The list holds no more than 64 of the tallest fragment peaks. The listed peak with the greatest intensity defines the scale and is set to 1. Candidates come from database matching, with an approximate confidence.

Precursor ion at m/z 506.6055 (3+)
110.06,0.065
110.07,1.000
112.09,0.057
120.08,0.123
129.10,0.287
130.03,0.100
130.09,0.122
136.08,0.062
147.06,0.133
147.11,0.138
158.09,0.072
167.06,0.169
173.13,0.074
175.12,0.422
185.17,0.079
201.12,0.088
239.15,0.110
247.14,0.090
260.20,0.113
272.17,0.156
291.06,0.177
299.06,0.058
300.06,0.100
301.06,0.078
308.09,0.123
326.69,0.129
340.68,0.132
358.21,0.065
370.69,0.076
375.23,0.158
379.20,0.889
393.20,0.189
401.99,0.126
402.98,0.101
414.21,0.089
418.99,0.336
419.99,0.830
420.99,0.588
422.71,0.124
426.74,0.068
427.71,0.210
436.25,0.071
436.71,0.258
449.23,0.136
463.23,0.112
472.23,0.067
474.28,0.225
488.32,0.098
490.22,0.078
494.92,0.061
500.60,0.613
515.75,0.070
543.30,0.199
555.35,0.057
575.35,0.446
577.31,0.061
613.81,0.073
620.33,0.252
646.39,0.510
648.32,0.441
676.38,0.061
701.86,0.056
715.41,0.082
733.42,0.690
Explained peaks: 175.12 y1; 375.23 y3; 488.32 y4; 575.35 y5; 646.39 y6; 733.42 y7; 474.28 b4; 648.32 b5; 393.20 b6^2+; 436.71 b7^2+; 472.23 b8^2+; 515.75 b9^2+; 158.09 y1-17; 358.21 y3-17; 715.41 y7-18; 426.74 y8-18^2+; 239.15 b2-17; 120.08 b2-17^2+; 427.71 b7-18^2+; 463.23 b8-18^2+; 613.81 b11-18^2+; 620.33 a5; 500.60 precursor-18^3+; 173.13 int SL-28; 201.12 int SL; 110.07 immonium H; 112.09 immonium R-17
Best candidate: VRFAC[Propionamide]HSASLTVR
How sure: likely

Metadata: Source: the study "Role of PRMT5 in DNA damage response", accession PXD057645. The specimen is from Homo sapiens. Experimental condition: treatment: untreated. Proteolytic enzyme: trypsin. The measurements used Orbitrap Exploris 240 as the mass spectrometer and HCD for fragmentation.